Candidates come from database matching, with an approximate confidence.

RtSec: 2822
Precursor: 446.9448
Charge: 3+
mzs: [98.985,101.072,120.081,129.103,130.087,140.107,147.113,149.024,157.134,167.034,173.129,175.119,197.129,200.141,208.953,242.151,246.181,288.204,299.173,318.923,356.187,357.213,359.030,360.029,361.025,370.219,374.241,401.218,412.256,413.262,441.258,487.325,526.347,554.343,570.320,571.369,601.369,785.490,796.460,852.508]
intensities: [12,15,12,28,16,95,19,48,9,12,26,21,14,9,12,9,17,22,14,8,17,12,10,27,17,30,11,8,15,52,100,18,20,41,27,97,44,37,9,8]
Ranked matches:
1) RVNALK[+56.0262]NLQVK (fairly confident)
Modified residues: propionylation on K6 | Calculated monoisotopic mass: 1337.8143 Da | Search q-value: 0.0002 | From protein: Nucleosome assembly protein 1-like 1 (NAP1L1, P55209) | Taxon: Homo sapiens | Measured neutral mass: 1337.813 Da | Order not shown by the fragments: R1-N3
What each peak is:
b4: 441.258
a4: 413.262
y5: 601.369
b5: 554.343
y6: 785.490
b3: 370.219
y1-H2O: 129.103
a5: 526.347
y1: 147.113
y4: 487.325
y2: 246.181
y1-NH3: 130.087
immonium Q: 101.072
int. LK[+56.0262]N: 412.256
int. NAL: 299.173
y3-NH3: 357.213
y3: 374.241
b7: 852.508

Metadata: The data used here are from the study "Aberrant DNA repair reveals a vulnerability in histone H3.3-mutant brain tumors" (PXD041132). Species: Homo sapiens. Experimental condition: strain: U2OS; material: cells (histone gel bands from total extract). Proteolysis was carried out with trypsin. The fragmentation method was HCD, and the measurements were made on Q Exactive HF.